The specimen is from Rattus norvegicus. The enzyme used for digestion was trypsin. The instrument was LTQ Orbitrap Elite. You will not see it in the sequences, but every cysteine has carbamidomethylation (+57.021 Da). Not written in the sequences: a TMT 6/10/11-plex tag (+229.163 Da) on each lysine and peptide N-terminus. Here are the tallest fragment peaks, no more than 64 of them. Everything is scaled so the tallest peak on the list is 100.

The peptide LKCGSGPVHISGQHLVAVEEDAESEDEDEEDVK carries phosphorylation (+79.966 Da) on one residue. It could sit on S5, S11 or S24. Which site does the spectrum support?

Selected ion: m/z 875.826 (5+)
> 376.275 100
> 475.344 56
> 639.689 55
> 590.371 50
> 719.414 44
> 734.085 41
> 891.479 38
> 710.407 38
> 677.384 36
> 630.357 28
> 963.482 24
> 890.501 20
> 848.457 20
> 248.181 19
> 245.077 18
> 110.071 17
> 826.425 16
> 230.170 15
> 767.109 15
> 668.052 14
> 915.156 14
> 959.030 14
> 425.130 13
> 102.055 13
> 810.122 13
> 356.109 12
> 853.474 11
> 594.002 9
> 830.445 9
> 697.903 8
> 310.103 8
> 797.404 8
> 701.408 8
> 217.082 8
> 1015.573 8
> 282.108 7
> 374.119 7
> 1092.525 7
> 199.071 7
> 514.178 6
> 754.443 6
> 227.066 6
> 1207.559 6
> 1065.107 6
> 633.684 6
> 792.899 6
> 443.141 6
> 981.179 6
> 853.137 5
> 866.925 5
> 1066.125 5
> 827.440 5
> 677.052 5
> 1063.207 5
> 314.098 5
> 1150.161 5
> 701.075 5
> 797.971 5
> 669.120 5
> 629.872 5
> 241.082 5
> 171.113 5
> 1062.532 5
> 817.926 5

With the modification at S24, the peptide reads LKCGSGPVHISGQHLVAVEEDAES(+79.97)EDEDEEDVK. ion(s): b14+++ at 639.689, b17+++ at 734.085 and b21+++ at 891.479 | fits: S24 | does not fit: S11. The fragment evidence, b14+++ at 639.689, b17+++ at 734.085 and b21+++ at 891.479, agrees with S24 but not with S5.

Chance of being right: 99%
Annotated peaks: 102.055 is Imm-E, 110.071 is Imm-H, 171.113 is VA internal, 217.082 is ED-CO internal, 227.066 is ED-H2O internal, 230.170 is intact tag, 245.077 is ED internal, 356.109 is EED-H2O internal, 374.119 is EED internal, 376.275 is y1+, 475.344 is y2+, 590.371 is y3+, 594.002 is b13+++, 639.689 is b14+++, 677.384 is b15+++, 697.903 is b9++, 701.408 is y4-H2O+, 710.407 is b16+++, 719.414 is y4+, 734.085 is b17+++, 754.443 is b10++, 767.109 is b18+++, 810.122 is b19+++, 830.445 is y5-H2O+, 848.457 is y5+, 853.137 is b20+++, 853.474 is b20+++ iso1, 890.501 is b13++, 891.479 is b21+++, 915.156 is b22+++, 959.030 is b14++, 963.482 is y6+, 1015.573 is b15++, 1065.107 is b16++, 1092.525 is y7+, 1150.161 is b18++, 1207.559 is y8+